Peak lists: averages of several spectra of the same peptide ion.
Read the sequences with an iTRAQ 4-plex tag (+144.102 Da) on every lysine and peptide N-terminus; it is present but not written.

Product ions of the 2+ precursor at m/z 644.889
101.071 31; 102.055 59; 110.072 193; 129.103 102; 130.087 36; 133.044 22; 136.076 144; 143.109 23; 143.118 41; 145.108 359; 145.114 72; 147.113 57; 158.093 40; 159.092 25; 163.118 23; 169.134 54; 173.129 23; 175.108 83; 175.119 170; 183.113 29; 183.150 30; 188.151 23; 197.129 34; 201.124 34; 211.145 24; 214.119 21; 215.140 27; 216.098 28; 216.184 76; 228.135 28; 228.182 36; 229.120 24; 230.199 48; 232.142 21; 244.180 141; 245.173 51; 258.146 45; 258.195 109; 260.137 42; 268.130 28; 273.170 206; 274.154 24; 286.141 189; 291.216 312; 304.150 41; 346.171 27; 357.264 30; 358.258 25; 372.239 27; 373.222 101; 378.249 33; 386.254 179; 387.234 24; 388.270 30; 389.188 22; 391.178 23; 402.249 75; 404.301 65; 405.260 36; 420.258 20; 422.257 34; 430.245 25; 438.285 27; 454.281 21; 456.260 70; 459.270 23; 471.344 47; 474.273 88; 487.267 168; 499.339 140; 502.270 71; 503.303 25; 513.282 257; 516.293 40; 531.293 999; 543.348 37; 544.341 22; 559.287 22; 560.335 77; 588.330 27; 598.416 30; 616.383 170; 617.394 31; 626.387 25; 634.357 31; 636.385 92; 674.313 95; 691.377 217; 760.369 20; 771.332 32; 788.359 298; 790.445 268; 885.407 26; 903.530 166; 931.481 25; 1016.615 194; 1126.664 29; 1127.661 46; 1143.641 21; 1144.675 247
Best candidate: QLIVGASISTR
Posterior probability: 99%
Mods: only the fixed ones
Elemental formula: C53[13C]3H101N16[15N]O17
Theoretical neutral mass: 1287.7632 Da
Order taken from the database: A6-T10
Peak identities: 175.119 -> y1; 634.357 -> y6; 691.377 -> y7; 790.445 -> y8; 903.530 -> y9; 1016.615 -> y10; 273.170 -> b1; 386.254 -> b2; 499.339 -> b3; 158.093 -> y1-NH3; 346.171 -> y3-NH3; 245.173 -> a1; 358.258 -> a2; 471.344 -> a3; 636.385 -> parent-NH3^2+; 216.098 -> internal GAS; 228.135 -> internal VGA; 101.071 -> immonium Q; 145.108 -> cleaved tag

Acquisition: Biological source: Plasmodium falciparum. Fragmentation was done with HCD.